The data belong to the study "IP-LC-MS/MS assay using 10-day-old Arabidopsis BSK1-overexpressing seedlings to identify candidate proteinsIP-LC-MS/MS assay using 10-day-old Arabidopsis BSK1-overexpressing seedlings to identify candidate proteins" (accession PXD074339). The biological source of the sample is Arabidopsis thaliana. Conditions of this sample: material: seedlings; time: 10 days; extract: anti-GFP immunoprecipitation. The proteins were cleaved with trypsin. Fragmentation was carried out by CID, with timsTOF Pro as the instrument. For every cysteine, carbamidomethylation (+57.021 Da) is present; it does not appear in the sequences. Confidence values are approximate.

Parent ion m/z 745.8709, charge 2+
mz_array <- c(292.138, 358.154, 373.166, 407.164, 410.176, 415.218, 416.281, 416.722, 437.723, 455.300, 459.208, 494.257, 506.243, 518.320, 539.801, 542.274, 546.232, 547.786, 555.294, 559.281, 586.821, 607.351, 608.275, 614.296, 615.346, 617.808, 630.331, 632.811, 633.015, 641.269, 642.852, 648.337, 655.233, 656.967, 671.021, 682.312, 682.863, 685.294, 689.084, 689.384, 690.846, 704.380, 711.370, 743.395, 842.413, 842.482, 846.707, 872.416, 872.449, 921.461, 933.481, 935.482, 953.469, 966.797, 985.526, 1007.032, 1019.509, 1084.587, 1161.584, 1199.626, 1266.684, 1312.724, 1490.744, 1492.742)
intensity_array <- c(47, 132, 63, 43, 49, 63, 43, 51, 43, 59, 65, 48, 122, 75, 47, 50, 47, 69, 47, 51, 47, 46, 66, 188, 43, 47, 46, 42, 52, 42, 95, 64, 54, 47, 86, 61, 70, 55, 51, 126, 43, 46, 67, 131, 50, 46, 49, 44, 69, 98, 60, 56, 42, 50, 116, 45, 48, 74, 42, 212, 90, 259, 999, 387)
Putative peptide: GHYTVGKEIVDLC
Reliability: 99%
Calculated monoisotopic mass: 1489.7235 Da; Matched intensity: 42%; Bond coverage: 9 of 12; Neutral mass: 1489.727 Da; Order not fixed by the main ion series: G1-Y3, G6-K7
Assigned peaks: 292.138 y2, 358.154 b3, 407.164 y3, 459.208 b4, 506.243 y4, 648.337 b12-17^2, 743.395 b7, 872.416 b8, 933.481 y8, 985.526 b9, 1084.587 b10, 1199.626 b11, 1312.724 b12, 1490.744 parent